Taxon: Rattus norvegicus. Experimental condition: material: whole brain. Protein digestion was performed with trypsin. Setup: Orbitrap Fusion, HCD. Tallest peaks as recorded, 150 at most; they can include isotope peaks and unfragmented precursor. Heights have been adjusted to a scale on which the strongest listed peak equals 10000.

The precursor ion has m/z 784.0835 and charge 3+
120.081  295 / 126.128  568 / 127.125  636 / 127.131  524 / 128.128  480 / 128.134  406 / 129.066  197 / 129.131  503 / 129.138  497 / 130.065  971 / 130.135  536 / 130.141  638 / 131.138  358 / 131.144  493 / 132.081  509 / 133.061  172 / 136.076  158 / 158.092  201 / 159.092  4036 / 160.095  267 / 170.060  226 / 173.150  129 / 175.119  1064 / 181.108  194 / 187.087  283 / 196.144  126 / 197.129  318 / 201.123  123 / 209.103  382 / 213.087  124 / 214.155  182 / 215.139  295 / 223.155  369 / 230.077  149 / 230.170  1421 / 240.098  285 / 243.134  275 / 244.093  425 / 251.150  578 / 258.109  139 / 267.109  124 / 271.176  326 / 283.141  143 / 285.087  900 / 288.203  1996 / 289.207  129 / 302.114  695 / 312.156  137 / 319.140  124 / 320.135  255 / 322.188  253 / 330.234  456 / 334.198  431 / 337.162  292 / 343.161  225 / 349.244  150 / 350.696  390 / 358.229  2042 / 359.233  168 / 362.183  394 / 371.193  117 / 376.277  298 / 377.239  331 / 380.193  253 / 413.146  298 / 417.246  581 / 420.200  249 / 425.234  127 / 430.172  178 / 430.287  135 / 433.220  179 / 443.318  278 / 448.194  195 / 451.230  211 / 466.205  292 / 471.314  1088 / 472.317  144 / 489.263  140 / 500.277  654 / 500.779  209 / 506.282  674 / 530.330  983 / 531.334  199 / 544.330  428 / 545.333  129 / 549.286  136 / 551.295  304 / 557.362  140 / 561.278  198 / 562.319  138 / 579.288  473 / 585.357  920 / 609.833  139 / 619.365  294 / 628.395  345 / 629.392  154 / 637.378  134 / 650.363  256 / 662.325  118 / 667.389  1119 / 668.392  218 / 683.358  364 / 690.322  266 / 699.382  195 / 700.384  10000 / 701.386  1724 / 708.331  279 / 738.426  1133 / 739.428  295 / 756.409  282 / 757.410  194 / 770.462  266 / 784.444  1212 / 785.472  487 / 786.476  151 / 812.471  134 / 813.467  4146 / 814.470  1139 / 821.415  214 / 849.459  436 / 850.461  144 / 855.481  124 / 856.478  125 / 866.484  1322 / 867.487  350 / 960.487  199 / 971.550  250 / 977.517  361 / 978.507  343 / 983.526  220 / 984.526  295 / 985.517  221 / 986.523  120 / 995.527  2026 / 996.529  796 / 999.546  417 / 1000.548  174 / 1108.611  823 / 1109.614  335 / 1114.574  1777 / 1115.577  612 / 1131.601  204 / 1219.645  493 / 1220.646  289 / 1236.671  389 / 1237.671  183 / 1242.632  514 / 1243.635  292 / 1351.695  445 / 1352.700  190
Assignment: [TMT6plex]-QLNDLWDQIEQAHLELR
Confidence: 99%
Modified residues: a TMT 6/10/11-plex tag on the N-terminus | Chemical formula: C101[13C]4H165N28[15N]O32 | Calculated monoisotopic mass: 2349.2280 Da | Matched intensity: 79% | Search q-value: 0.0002 | Source protein: Cell division cycle 5-like protein (Cdc5l, O08837) | Location: 734-750 | Taxon: Rattus norvegicus | Neutral mass: 2349.229 Da | Order not fixed by the main ion series: none
Labelled peaks: 700.384 b4 | 813.467 b5 | 159.092 immonium W | 358.229 b1 | 995.527 y8 | 288.203 y2 | 1114.574 b7 | 701.386 b4+i | 230.170 intact tag | 866.484 y7 | 814.470 b5+i | 738.426 y6 | 667.389 y5 | 471.314 b2 | 175.119 y1 | 530.330 y4 | 585.357 b3 | 1108.611 y9 | 996.529 y8+i | 302.114 internal WD | 130.141 reporter ion | 127.125 reporter ion | 1115.577 b7+i | 417.246 y3 | 251.150 internal HL | 126.128 reporter ion | 130.135 reporter ion | 127.131 reporter ion | 1242.632 b8 | 129.131 reporter ion | 129.138 reporter ion | 1219.645 y10-NH3 | 131.144 reporter ion | 785.472 a5 | 128.128 reporter ion | 330.234 a1 | 1351.695 y11 | 849.459 y7-NH3 | 334.198 y5^2 | 244.093 internal DQ | 999.546 b6 | 128.134 reporter ion | 362.183 internal HLE-H2O | 1236.671 y10 | 209.103 internal AH | 223.155 internal HL-CO | 683.358 b4-NH3 | 977.517 y8-H2O | 131.138 reporter ion | 867.487 y7+i | 978.507 y8-NH3 | 1109.614 y9+i | 271.176 y2-NH3 | 739.428 y6+i | 215.139 internal IE-CO | 1243.635 b8+i | 466.205 internal EQAH | 337.162 internal QAH | 1220.646 y10-NH3+i | 240.098 internal EQ-H2O | 443.318 a2 | 243.134 internal IE | 160.095 immonium W+i | 650.363 y5-NH3 | 322.188 internal AHL | 380.193 internal HLE | 971.550 a6 | 343.161 internal LND | 668.392 y5+i | 451.230 internal AHLE | 158.092 y1-NH3 | 531.334 y4+i | 181.108 internal AH-CO | 1352.700 y11+i | 1237.671 y10+i | 430.172 internal WDQ | 1000.548 b6+i | 359.233 b1+i | 786.476 a5+i | 230.077 internal ND | 472.317 b2+i | 850.461 y7-NH3+i | 489.263 y8-H2O^2 | 557.362 a3 | 258.109 internal EQ | 609.833 y10-H2O^2 | 289.207 y2+i | 425.234 y7-NH3^2 | 371.193 internal QIE